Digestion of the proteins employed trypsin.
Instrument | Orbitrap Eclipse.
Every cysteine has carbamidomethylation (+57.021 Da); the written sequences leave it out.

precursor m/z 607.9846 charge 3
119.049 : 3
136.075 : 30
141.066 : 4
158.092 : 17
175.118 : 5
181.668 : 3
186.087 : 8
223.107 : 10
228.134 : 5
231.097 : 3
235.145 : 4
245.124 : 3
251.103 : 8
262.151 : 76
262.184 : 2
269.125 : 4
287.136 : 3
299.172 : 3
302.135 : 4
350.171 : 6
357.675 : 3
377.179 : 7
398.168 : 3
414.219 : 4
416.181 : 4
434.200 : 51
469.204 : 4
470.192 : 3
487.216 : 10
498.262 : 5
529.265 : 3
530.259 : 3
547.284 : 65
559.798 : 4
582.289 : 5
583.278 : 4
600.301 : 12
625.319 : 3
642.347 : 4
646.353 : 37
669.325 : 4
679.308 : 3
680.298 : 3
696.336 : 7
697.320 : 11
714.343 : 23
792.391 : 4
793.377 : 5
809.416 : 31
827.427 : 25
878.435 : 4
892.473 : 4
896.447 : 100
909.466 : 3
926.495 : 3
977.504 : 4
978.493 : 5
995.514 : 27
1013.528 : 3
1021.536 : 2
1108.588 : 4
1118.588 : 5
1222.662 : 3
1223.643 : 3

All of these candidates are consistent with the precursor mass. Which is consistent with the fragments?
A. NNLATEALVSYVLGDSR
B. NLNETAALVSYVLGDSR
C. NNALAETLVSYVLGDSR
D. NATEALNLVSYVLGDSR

D; NATEALNLVSYVLGDSR.

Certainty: almost certain
Explained peaks: imm(Y) at 136.075, a2 at 158.092, y1 at 175.118, b2 at 186.087, int SY-CO at 223.107, int LN at 228.134, int TE at 231.097, y2-NH3 at 245.124, int SY at 251.103, y2 at 262.151, b3-H2O at 269.125, b3 at 287.136, int ALN at 299.172, int ATE at 302.135, int VSY at 350.171, y3 at 377.179, b4-H2O at 398.168, b4 at 416.181, y4 at 434.200, b5-H2O at 469.204, b5-NH3 at 470.192, b5 at 487.216, y9++ at 498.262, y5-NH3 at 530.259, y5 at 547.284, b6-H2O at 582.289, b6-NH3 at 583.278, b6 at 600.301, y6 at 646.353, b7-H2O at 696.336, b7-NH3 at 697.320, b7 at 714.343, y7-NH3 at 792.391, y7 at 809.416, b8 at 827.427, y8-H2O at 878.435, y8 at 896.447, b9-NH3 at 909.466, b9 at 926.495, y9-H2O at 977.504, y9-NH3 at 978.493, y9 at 995.514, b10 at 1013.528